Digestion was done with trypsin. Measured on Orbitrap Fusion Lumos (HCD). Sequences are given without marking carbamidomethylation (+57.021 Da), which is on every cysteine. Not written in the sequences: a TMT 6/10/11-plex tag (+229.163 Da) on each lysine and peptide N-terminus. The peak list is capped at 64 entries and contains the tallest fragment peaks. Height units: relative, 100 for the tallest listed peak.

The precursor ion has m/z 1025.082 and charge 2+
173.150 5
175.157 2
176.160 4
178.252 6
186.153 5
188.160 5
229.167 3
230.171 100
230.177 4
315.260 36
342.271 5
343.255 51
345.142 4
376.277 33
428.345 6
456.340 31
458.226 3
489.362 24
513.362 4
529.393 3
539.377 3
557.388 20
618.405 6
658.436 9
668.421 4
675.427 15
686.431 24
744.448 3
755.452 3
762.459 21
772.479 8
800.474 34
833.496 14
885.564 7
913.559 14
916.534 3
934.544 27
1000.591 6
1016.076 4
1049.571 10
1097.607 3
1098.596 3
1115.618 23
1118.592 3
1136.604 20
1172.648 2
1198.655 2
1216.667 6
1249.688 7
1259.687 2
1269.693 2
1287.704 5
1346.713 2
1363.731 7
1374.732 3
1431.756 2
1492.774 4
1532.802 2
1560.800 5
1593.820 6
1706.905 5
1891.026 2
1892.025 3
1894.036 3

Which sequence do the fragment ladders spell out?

The precursor is at m/z 1025.082, its charge is 2+, and its neutral mass is 2048.149 Da.

y series, reading in from the C-terminus, initial value water plus a proton (19.018):
y1 376.277: +357.259 = K(+229.16)
y2 489.362: +113.085 = L/I
y3 618.405: +129.043 = E
y4 675.427: +57.022 = G
y5 762.459: +87.032 = S
y6 833.496: +71.037 = A
y7 934.544: +101.048 = T
y8 1049.571: +115.027 = D
y9 1136.604: +87.033 = S
y10 1249.688: +113.084 = L/I
y11 1363.731: +114.043 = N
y12 1492.774: +129.043 = E
y13 1593.820: +101.046 = T
y14 1706.905: +113.085 = L/I
From the final y ion to the full peptide (MH+): 342.25 = L/I with the terminal +229.16

b fragments, read from the N-terminus, starting with one proton (1.007):
b1 343.255: +342.248 = L/I with the terminal +229.16
b2 456.340: +113.085 = L/I
b3 557.388: +101.048 = T
b4 686.431: +129.043 = E
b5 800.474: +114.043 = N
b6 913.559: +113.085 = L/I
b7 1000.591: +87.032 = S
b8 1115.618: +115.027 = D
b9 1216.667: +101.049 = T
b10 1287.704: +71.037 = A
b11 1374.732: +87.028 = S
b12 1431.756: +57.024 = G
b13 1560.800: +129.044 = E
The last b ion falls 470.35 short of MH+ minus water, which corresponds to a gap (could be K(+229.16) + L/I, in either order)

Matched to ILTENLSDTASGELK, 2048.141 Da calc. The ladders do not distinguish L from I.

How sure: 99%
Matched peaks: intact tag = 230.17, a1 = 315.26, b1 = 343.26, internal TEN = 345.14, y1 = 376.28, a2 = 428.35, b2 = 456.34, internal LTEN = 458.23, y2 = 489.36, a3 = 529.39, b3-H2O = 539.38, b3 = 557.39, y3 = 618.41, a4 = 658.44, b4-H2O = 668.42, y4 = 675.43, b4 = 686.43, y5-H2O = 744.45, y5 = 762.46, a5 = 772.48, b5 = 800.47, y6 = 833.50, a6 = 885.56, b6 = 913.56, y7-H2O = 916.53, y7 = 934.54, b7 = 1000.59, parent-H2O++ = 1016.08, y8 = 1049.57, b8-H2O = 1097.61, b8-NH3 = 1098.60, b8 = 1115.62, y9-H2O = 1118.59, y9 = 1136.60, b9-H2O = 1198.66, b9 = 1216.67, y10 = 1249.69, b10-H2O = 1269.69, b10 = 1287.70, y11-NH3 = 1346.71, y11 = 1363.73, b11 = 1374.73, b12 = 1431.76, y12 = 1492.77, a13 = 1532.80, b13 = 1560.80, y13 = 1593.82, y14 = 1706.91